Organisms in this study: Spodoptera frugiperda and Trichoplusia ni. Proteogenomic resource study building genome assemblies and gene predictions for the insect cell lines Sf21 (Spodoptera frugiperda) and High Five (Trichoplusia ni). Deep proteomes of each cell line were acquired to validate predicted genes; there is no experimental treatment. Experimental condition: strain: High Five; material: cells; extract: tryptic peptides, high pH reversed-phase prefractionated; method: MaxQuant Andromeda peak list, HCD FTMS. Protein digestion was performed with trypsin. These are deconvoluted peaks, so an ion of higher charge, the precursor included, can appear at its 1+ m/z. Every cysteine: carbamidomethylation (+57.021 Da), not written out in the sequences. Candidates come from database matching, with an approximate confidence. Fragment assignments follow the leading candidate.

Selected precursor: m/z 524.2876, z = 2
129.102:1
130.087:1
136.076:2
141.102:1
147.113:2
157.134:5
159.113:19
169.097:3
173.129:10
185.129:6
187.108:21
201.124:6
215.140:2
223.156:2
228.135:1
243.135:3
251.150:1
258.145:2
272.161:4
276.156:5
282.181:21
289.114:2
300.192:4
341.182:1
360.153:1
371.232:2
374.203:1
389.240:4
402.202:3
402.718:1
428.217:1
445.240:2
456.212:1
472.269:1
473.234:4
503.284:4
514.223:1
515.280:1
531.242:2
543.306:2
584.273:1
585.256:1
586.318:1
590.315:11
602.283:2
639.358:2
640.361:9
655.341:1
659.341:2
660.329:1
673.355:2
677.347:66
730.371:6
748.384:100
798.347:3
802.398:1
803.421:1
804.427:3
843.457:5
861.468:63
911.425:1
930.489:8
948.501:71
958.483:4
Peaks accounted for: 129.102 is y1-H2O, 130.087 is y1-NH3, 147.113 is y1, 157.134 is internal-LA-CO, 159.113 is a2, 169.097 is b2-H2O, 173.129 is internal-SL-CO, 185.129 is internal-LA, 187.108 is b2, 201.124 is internal-SL, 215.140 is internal-LE-CO, 228.135 is internal-NL, 243.135 is internal-LE, 258.145 is y2-H2O, 272.161 is internal-SLA, 276.156 is y2, 282.181 is b3-H2O, 289.114 is internal-SSN, 300.192 is b3, 360.153 is internal-ASSN, 371.232 is b4, 389.240 is y3, 402.202 is internal-SSNL, 503.284 is y4, 515.280 is p-H2O²⁺, 590.315 is y5, 659.341 is b7, 677.347 is y6, 730.371 is y7-H2O, 748.384 is y7, 843.457 is y8-H2O, 861.468 is y8, 930.489 is y9-H2O, 948.501 is y9
Assignment: VSLASSNLEK
How sure: near certain
Modifications: none
Precursor mass error: -0.1 ppm
Explained intensity: 89%
Bonds covered: 9 of 9
Order not shown by the fragments: none